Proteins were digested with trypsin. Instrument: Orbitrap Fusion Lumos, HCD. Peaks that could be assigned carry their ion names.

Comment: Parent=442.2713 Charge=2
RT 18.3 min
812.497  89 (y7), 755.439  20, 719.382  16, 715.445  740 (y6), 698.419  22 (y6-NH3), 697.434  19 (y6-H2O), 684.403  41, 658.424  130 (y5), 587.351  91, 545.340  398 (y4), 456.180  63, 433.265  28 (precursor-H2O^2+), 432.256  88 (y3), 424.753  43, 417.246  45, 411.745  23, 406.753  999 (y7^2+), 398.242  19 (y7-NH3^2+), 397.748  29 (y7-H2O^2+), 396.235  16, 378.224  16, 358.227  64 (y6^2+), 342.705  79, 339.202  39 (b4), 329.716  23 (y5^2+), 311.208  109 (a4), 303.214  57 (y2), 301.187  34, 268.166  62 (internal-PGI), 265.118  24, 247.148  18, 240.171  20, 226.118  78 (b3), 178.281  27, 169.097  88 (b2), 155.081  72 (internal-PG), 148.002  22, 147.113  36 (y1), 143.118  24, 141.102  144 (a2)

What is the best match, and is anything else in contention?
1. APGIIERK: 99%